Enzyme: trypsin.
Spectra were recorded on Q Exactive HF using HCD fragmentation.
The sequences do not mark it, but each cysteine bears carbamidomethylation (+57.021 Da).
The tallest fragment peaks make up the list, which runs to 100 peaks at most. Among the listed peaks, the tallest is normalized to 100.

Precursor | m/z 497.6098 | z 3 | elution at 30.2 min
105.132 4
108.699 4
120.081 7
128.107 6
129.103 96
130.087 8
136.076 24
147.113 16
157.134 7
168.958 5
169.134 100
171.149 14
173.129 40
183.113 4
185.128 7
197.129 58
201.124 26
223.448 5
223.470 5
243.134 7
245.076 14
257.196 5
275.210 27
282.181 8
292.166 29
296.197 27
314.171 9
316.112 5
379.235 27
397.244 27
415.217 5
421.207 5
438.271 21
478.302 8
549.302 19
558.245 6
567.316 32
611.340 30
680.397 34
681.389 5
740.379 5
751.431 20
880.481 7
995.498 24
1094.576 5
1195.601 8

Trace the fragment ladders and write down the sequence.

The precursor ion (m/z 497.6098, charge 3+) has a neutral mass of 1489.808 Da.

Stepping through the y ions from the C-terminus, beginning from water plus a proton (19.018):
y1 147.113: +128.095 = K
y2 275.210: +128.097 = K
y3 438.271: +163.061 = Y
y4 567.316: +129.045 = E
y5 680.397: +113.081 = L/I
y6 751.431: +71.034 = A
y7 880.481: +129.050 = E
y8 995.498: +115.017 = D
y9 1094.576: +99.078 = V
The last y ion falls 396.24 short of MH+, which corresponds to an open gap

With a proton (1.007) as the starting point, the b ladder from the N-terminus reads:
b2 197.129: +196.122 = possibly P + V
b3 296.197: +99.068 = V
b4 397.244: +101.047 = T
b6 611.340: +214.096 = possibly D + V
b7 740.379: +129.039 = E

Reading, N- to C-terminus: [gap 196.122]VTVDEALEYKK (unresolved stretches are given as masses). Read L as L or I.

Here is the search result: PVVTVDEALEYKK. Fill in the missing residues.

196.122: PV, 196.121 by calculation
The peptide's calculated mass is 1489.803 Da.

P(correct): 0.99
Peaks accounted for: 129.103 [y1-18]; 130.087 [y1-17]; 136.076 [immonium Y]; 147.113 [y1]; 157.134 [internal AL-28]; 169.134 [a2]; 173.129 [internal VT-28]; 183.113 [internal VT-18]; 185.128 [internal AL]; 197.129 [b2]; 201.124 [internal VT]; 243.134 [internal LE]; 245.076 [internal DE]; 257.196 [y2-18]; 275.210 [y2]; 292.166 [internal YK]; 296.197 [b3]; 314.171 [internal EAL]; 316.112 [internal DEA]; 379.235 [b4-18]; 397.244 [b4]; 415.217 [internal VTVD]; 421.207 [internal EYK]; 438.271 [y3]; 478.302 [b5-18]; 549.302 [y4-18]; 567.316 [y4]; 611.340 [b6]; 680.397 [y5]; 740.379 [b7]; 751.431 [y6]; 880.481 [y7]; 995.498 [y8]; 1094.576 [y9]; 1195.601 [y10]